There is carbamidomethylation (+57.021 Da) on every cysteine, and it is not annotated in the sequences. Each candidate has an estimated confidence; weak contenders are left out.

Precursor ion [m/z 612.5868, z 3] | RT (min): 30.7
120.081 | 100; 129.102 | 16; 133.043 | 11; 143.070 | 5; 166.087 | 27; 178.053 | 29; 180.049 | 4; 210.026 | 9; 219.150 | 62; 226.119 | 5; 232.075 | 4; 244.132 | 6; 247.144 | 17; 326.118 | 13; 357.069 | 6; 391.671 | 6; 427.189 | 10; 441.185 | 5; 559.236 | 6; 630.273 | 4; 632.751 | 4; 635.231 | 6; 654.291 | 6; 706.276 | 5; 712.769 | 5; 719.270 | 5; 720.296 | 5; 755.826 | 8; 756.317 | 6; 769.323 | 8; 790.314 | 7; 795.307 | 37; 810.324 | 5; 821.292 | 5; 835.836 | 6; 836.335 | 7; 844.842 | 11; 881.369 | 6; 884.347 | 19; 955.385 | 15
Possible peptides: {"FVDKCCAADDKEACF": "99%"}
Theoretical neutral mass: 1834.7324 Da
Explained intensity: 72%
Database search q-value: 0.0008
Species: Bos taurus
Residues the ladder does not order: D3-C6, K11-E12
Peaks accounted for:
m/z 166.087: y1
m/z 326.118: y2
m/z 654.291: y5
m/z 769.323: y6
m/z 884.347: y7
m/z 955.385: y8
m/z 795.307: y13++
m/z 844.842: y14++
m/z 247.144: b2
m/z 810.324: b6
m/z 881.369: b7
m/z 441.185: b7++
m/z 720.296: b12++
m/z 755.826: b13++
m/z 835.836: b14++
m/z 836.335: y14-NH3++
m/z 219.150: a2
m/z 232.075: int(CA)
m/z 244.132: int(DK)
m/z 120.081: Imm-F
m/z 133.043: Imm-C(cam)

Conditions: The sample was prepared from Homo sapiens. These are peptides measured without any protease digest. The instrument used was Orbitrap Exploris 480.